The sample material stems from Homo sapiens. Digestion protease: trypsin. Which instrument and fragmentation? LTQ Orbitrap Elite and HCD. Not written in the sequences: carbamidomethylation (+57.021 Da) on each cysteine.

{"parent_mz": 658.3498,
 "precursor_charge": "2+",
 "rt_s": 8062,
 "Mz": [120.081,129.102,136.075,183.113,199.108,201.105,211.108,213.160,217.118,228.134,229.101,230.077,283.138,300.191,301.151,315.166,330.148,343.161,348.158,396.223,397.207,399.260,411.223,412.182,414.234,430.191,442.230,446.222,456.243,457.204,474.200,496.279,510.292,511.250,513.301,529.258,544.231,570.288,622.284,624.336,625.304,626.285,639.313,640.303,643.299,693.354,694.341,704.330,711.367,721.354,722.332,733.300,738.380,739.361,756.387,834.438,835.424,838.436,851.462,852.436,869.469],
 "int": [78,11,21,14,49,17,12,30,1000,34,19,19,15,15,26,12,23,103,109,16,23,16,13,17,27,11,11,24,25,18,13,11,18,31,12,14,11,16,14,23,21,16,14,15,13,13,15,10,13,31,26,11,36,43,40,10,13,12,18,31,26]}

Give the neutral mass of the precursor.
1314.685 Da, calculated as (m/z − 1.00728) × 2.

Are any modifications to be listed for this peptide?
No, none to report.

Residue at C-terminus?
Threonine [T].

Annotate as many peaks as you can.
y2-H2O 199.11
internal MP-CO 201.11
b2-NH3 211.11
internal VL 213.16
y2 217.12
b2 228.13
internal MP 229.10
internal ND 230.08
internal NSV-H2O 283.14
internal SVL 300.19
internal NSV 301.15
a3 315.17
y3-H2O 330.15
b3 343.16
y3 348.16
internal SVLV 399.26
internal LNSV 414.23
internal DLNS 430.19
b4 456.24
internal NDLN 457.20
b5 570.29
b6-H2O 639.31
b7-H2O 738.38
b7-NH3 739.36
b7 756.39
b8-H2O 851.46
b8 869.47

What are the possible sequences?
1. LNDLNSVLVMPT [99%]

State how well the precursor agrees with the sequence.
We calculate m/z 658.3499, so the error is -0.2 ppm.

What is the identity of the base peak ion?
m/z 217.118 corresponds to y2, i.e. the last 2 residues (PT), charge 1+.

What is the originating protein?
Apolipoprotein B-100 (APOB, P04114), residues 3737 to 3748.